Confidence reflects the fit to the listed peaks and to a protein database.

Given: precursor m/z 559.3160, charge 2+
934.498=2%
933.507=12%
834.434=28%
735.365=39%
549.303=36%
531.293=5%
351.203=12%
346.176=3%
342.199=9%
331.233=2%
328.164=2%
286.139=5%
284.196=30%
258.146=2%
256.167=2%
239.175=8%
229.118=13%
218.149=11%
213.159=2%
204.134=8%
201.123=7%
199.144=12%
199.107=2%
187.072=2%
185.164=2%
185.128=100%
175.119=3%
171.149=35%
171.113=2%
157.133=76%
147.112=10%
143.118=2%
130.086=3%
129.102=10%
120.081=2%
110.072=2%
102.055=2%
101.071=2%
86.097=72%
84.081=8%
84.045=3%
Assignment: ALVVGEPTFGK, 0.99
Modifications: none
Formula: C52H84N12O15
Calculated monoisotopic mass: 1116.6179 Da
Mass error: -0.4 ppm
Explained intensity: 89%
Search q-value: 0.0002
From protein: Tail-specific protease (prc, P23865)
Protein positions: 467-477
Precursor neutral mass: 1116.617 Da
Peaks accounted for:
- imm E-H2O, 84.045
- imm K-NH3, 84.081
- imm L/I, 86.097
- imm E, 102.055
- imm F, 120.081
- y1-H2O, 129.102
- y1-NH3, 130.086
- y1, 147.112
- a2, 157.133
- PT-CO internal, 171.113
- VV-CO internal, 171.149
- b2, 185.128
- LV-CO internal, 185.164
- GE internal, 187.072
- PT internal, 199.107
- VV internal, 199.144
- y2, 204.134
- LV internal, 213.159
- VVG internal, 256.167
- b3, 284.196
- VGE internal, 286.139
- PTF-H2O internal, 328.164
- PTF internal, 346.176
- y3, 351.203
- y5-H2O, 531.293
- y5, 549.303
- y7, 735.365
- y8, 834.434
- y9, 933.507

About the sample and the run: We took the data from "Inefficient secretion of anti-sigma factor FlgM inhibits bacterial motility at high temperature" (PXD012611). The origin of the sample is Escherichia coli. Sample details: run type: fraction series; material: cells; pool: peptides of all growth temperatures (37°C and 42°C); extract: high pH reversed-phase peptide fraction. The proteins had been digested by trypsin. The experiment used Q Exactive as its mass spectrometer.